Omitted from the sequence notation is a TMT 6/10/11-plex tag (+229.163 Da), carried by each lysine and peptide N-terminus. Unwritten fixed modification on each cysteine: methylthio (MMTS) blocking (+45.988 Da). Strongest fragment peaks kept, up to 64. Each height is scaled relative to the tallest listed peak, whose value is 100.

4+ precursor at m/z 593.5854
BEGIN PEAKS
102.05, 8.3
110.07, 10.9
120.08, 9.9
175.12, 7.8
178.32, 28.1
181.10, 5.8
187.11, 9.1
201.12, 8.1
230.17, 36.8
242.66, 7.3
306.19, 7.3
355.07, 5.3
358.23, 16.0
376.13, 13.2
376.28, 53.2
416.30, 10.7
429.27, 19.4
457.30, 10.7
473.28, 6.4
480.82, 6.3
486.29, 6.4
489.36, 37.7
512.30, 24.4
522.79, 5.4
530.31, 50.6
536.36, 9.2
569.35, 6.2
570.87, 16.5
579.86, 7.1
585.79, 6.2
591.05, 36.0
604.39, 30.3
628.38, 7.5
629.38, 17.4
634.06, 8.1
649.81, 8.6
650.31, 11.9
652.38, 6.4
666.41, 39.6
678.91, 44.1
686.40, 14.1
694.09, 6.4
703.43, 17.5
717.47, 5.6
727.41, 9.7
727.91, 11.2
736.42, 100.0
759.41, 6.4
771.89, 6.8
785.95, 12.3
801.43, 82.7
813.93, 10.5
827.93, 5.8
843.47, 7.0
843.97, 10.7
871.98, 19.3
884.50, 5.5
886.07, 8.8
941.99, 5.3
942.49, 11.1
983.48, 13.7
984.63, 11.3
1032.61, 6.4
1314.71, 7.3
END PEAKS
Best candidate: QATVGDVN[+0.9840]TDRPGLLDLK (high)
Elemental formula: C97[13C]8H177N25[15N]2O34
Monoisotopic mass: 2370.3160 Da
Precursor mass error: -1.5 ppm
From protein: Acyl-CoA-binding protein (Dbi, P31786)
Residues: 34-51
Organism: Mus musculus
Precursor neutral mass: 2370.312 Da
Fragment ions:
internal TV 201.12
intact tag 230.17
b1 358.23
y1 376.28
b2 429.27
y2 489.36
b3-H2O 512.30
b3 530.31
y8(2+) 570.87
y3 604.39
y9(2+) 628.38
b4 629.38
y10(2+) 678.91
b5 686.40
y4 717.47
y11-H2O(2+) 727.41
y11-NH3(2+) 727.91
y11(2+) 736.42
y12(2+) 785.95
b6 801.43
b14(2+) 827.93
y13(2+) 843.47
y13(2+) M+1 843.97
y14(2+) 871.98
b16(2+) 941.99
b16(2+) M+1 942.49
y7 984.63

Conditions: The sample analysed here came from Mus musculus. Experimental condition: strain: C57BL/6J; material: quadriceps muscle; extract: TiO2 phosphopeptide enrichment (acetyl-lysine flow-through); sex: female; mixed groups: young, aged, aged + Corylin, pooled reference. Protein cleavage by trypsin. Spectra from Orbitrap Fusion Lumos.